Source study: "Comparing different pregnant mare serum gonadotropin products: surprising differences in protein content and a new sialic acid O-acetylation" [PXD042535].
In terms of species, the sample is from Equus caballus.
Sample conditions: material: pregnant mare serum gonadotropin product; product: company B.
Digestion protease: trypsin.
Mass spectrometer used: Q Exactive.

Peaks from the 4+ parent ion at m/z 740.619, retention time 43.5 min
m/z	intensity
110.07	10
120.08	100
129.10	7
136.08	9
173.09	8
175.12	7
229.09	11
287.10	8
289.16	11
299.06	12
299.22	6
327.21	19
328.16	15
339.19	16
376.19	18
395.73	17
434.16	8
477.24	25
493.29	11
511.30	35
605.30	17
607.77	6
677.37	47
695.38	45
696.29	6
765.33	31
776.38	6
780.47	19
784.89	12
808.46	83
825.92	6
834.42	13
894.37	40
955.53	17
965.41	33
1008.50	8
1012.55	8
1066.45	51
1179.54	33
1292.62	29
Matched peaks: immonium F (120.08), internal TA (173.09), y1 (175.12), internal NN (229.09), internal GND (287.10), y2 (289.16), a2 (299.22), b2 (327.21), internal VNN (328.16), b6-H2O²⁺ (339.19), y3 (376.19), b7-H2O²⁺ (395.73), internal FGND (434.16), y4 (477.24), b4-H2O (493.29), b4 (511.30), y5 (605.30), b6-H2O (677.37), b6 (695.38), y6 (765.33), b14-NH3²⁺ (776.38), a7 (780.47), b14²⁺ (784.89), b7 (808.46), b15-NH3²⁺ (825.92), b15²⁺ (834.42), y7 (894.37), b8 (955.53), y8 (965.41), b9 (1012.55), y9 (1066.45), y10 (1179.54), y11 (1292.62)
Matches:
1) [+57.0215]-RLPSPSLFGNDVNNVLLTAEC[+57.0215]QTSNR - 75%
2) none of these - 25%
Neutral mass: 2958.447 Da